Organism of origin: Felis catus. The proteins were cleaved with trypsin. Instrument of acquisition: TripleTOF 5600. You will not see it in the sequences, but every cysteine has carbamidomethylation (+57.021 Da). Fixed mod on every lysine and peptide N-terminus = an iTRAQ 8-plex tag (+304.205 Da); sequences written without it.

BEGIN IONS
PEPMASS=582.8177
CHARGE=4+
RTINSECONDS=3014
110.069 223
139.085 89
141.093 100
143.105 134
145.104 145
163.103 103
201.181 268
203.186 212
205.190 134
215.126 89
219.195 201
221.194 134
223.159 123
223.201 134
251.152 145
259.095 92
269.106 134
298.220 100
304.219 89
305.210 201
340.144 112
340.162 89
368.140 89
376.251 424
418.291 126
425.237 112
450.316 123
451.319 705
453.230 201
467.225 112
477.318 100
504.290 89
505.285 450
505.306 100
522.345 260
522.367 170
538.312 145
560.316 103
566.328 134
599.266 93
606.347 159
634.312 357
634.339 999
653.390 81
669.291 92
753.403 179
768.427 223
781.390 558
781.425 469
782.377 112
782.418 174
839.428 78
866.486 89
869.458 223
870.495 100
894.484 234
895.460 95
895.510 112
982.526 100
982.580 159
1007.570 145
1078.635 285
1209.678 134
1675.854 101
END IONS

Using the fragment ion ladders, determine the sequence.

The precursor at m/z 582.8177, charge 4+, has a neutral mass of 2327.242 Da.

For the y series, read from the C-terminus and start from water plus a proton (19.018):
y1 451.319: +432.301 = K(+304.21)
y2 522.345: +71.026 = A
y3 653.390: +131.045 = M
y4 768.427: +115.037 = D
y5 869.458: +101.031 = T
Delta mass, final y ion to intact peptide (MH+): 1458.79 = a gap, left open

Reading the b ions from the N-terminus, with a proton (1.007) as the start:
b1 376.251: +375.244 = A with the terminal +304.21
b2 505.285: +129.034 = E
b3 634.339: +129.054 = E
b4 781.390: +147.051 = F
b5 894.484: +113.094 = L/I
b6 1007.570: +113.086 = L/I
b 1675.854: +668.284 = a gap, left open
From the final b ion to the whole peptide (MH+ minus water): 634.38 = a gap, left open

The complement of y 869.458 lies 452.23 from b 1007.570: a gap, left open

Together the steps give AEEFLL(452.23 Da)TDMAK, with each open stretch written as its mass. I and L are not distinguished.

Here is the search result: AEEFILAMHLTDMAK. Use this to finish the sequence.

- AMHL: calculated 452.221, observed 452.23
Calculated mass 2327.248 Da; observed 2327.242 Da.

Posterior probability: 0.99
Peak assignments:
- 451.319: y1
- 522.345: y2
- 653.390: y3
- 768.427: y4
- 869.458: y5
- 560.316: y7^2
- 376.251: b1
- 505.285: b2
- 634.339: b3
- 781.390: b4
- 894.484: b5
- 1007.570: b6
- 1675.854: b12
- 606.347: a3
- 753.403: a4
- 866.486: a5
- 269.106: int MH
- 340.144: int AMH
- 453.230: int LAMH
- 467.225: int HLTD
- 110.069: immonium H
- 305.210: whole tag